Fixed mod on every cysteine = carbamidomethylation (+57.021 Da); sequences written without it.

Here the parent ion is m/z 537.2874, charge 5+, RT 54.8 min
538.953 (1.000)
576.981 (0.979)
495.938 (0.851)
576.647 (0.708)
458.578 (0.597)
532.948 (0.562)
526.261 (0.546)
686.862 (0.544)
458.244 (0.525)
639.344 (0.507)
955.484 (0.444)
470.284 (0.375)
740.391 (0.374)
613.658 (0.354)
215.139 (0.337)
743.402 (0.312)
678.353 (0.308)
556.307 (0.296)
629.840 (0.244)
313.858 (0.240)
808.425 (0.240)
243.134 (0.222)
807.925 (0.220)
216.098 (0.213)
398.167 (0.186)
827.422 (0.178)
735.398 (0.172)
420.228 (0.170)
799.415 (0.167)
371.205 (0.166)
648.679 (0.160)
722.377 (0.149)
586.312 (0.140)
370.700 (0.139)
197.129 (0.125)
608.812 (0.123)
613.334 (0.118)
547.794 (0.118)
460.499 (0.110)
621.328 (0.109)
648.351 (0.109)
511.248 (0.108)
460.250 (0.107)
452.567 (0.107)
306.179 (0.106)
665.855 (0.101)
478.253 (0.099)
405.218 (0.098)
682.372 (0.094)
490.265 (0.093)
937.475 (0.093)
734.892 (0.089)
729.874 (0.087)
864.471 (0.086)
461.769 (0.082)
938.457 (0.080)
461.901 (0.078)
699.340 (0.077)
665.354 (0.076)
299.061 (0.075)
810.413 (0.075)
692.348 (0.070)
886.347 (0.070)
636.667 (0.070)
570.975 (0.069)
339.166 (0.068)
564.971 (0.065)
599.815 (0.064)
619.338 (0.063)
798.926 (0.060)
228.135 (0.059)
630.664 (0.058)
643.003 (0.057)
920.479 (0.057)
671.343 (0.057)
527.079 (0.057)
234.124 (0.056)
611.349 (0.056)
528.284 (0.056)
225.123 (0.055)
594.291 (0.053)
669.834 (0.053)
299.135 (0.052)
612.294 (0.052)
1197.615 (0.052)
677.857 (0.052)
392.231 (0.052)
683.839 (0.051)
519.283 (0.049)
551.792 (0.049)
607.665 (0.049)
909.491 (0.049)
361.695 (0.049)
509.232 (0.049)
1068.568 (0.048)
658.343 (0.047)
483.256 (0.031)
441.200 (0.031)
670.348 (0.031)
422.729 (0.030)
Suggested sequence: KPANDITSQLEINFGDLGR[+14.0157]PGRGGR
ID confidence: 40%
Lower-ranked matches: KPANDITSQLEINFGDLGRPGR[+14.0157]GGR 40%
Protein's organism: Homo sapiens; Neutral mass: 2681.401 Da
Assignments for the leading candidate:
470.284 → y9 2+
313.858 → y9 3+
556.307 → y11 2+
371.205 → y11 3+
629.840 → y12 2+
420.228 → y12 3+
686.862 → y13 2+
458.244 → y13 3+
743.402 → y14 2+
495.938 → y14 3+
807.925 → y15 2+
538.953 → y15 3+
864.471 → y16 2+
576.647 → y16 3+
619.338 → y17 3+
648.351 → y18 3+
526.261 → b5
639.344 → b6
740.391 → b7
370.700 → b7 2+
827.422 → b8
955.484 → b9
1068.568 → b10
1197.615 → b11
243.134 → y5-NH3 2+
461.769 → y9-NH3 2+
519.283 → y10-NH3 2+
547.794 → y11-NH3 2+
677.857 → y13-H2O 2+
678.353 → y13-NH3 2+
734.892 → y14-NH3 2+
798.926 → y15-H2O 2+
799.415 → y15-NH3 2+
509.232 → b5-NH3
621.328 → b6-H2O
722.377 → b7-H2O
361.695 → b7-H2O 2+
937.475 → b9-H2O
938.457 → b9-NH3
611.349 → a6
197.129 → int. IT-H2O
215.139 → int. IT
216.098 → int. SQ
228.135 → int. IN
398.167 → int. PAND
511.248 → int. PANDI
612.294 → int. PANDIT
458.578 → y13 3+ M+1
576.981 → y16 3+ M+1
808.425 → y15 2+ M+1

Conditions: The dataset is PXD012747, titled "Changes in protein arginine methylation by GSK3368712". Sample from Homo sapiens. The proteins were cleaved with trypsin. Fragmentation was done with HCD.